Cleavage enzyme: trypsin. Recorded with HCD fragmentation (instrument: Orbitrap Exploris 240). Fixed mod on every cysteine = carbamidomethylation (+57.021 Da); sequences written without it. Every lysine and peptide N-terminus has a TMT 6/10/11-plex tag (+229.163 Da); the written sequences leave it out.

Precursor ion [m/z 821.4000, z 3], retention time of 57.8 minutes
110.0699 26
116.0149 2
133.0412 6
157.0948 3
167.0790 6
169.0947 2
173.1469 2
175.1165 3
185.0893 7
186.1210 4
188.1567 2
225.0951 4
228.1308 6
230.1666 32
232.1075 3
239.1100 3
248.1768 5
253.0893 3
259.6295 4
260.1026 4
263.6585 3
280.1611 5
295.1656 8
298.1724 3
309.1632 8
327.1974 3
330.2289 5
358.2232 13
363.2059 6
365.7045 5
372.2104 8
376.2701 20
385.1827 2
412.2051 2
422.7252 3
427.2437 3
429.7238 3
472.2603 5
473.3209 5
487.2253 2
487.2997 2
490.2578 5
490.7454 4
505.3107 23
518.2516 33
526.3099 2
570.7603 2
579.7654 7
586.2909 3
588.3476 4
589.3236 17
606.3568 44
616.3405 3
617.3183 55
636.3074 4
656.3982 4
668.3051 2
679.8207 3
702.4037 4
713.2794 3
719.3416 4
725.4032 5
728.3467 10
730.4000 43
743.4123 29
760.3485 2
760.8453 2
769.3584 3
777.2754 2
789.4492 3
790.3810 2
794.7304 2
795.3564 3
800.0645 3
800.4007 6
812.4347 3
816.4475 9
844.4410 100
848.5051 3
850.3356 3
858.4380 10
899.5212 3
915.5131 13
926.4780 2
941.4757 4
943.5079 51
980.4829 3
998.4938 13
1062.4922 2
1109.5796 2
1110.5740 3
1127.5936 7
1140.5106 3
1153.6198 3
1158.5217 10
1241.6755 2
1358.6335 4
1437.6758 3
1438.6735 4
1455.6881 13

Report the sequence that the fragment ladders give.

The precursor sits at m/z 821.4000 with charge 3+, so the neutral mass is 2461.178 Da.

y ions, from the C-terminus, starting at water plus a proton (19.018):
y1 376.2701: +357.2523 = K(+229.16)
y2 505.3107: +129.0406 = E
y3 606.3568: +101.0461 = T
y4 743.4123: +137.0555 = H
y5 858.4380: +115.0257 = D
y7 1062.4922: +204.0542 = possibly G + M(+15.99)
Last y -> MH+ (whole peptide): 1399.69 = an unresolved gap

b ions, from the N-terminus, starting at a proton (1.007):
b1 358.2232: +357.2159 = Q with the terminal +229.16
b2 518.2516: +160.0284 = C(+57.02)
b3 617.3183: +99.0667 = V
b4 730.4000: +113.0817 = L/I
b5 844.4410: +114.0410 = N
b6 943.5079: +99.0669 = V
b8 1127.5936: +184.0857 = possibly P + S

From b 1127.5936, y 1062.4922 and the neutral mass: 273.11 = possibly C(+57.02) + L/I, or S + W

These steps get as far as QCVLNV(184.0857 Da)(273.11 Da)(204.0542 Da)DHTEK, leaving the gaps open. L stands for leucine or isoleucine, which have the same mass.

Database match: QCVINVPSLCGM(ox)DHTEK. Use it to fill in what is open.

184.0857 Da is PS, whose residues add up to 184.085.
273.11 Da is LC(cam), whose residues add up to 273.115.
204.0542 Da is GM(ox), whose residues add up to 204.057.
The whole peptide comes to 2461.217 Da, against 2461.178 measured.

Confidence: confident, 99%
Assigned peaks:
- b5+, 844.44
- b3+, 617.32
- b6+, 943.51
- y3+, 606.36
- b4+, 730.40
- b2+, 518.25
- cleaved tag, 230.17
- y4+, 743.41
- immonium H, 110.07
- y2+, 505.31
- y1+, 376.27
- a3+, 589.32
- y7-CH4SO+, 998.49
- y11-CH4SO+, 1455.69
- b1+, 358.22
- a6+, 915.51
- y5+, 858.44
- y8-CH4SO+, 1158.52
- y11-CH4SO++, 728.35
- a5+, 816.45
- y4++, 372.21
- y3-NH3++, 295.17
- int PS, 185.09
- b8+, 1127.59
- immonium C(cam), 133.04
- precursor-CH4SO+++ iso1, 800.40
- int PS-H2O, 167.08
- y4-H2O++, 363.21
- int IN, 228.13
- y4-H2O+, 725.40
- int PSL-H2O, 280.16
- a2+, 490.26
- a1+, 330.23
- a4+, 702.40
- y10-CH4SO+, 1358.63
- y6-CH4SO+, 941.48
- y3-H2O+, 588.35
- int CV, 260.10
- int DH-CO, 225.10
- y9-CH4SO++, 636.31
- int PSL, 298.17
- int DH, 253.09
- int PS-CO, 157.09
- precursor-CH4SO+++, 800.06
- b8-NH3+, 1110.57
- y5++, 429.72
- int HT, 239.11
- int VIN, 327.20
- int CV-CO, 232.11
- y2-H2O+, 487.30
- b8-H2O+, 1109.58
- y7+, 1062.49
- int CVIN, 487.23
- b6-NH3+, 926.48
- y11++ iso1, 760.85
- y9++, 668.31
- y11++, 760.35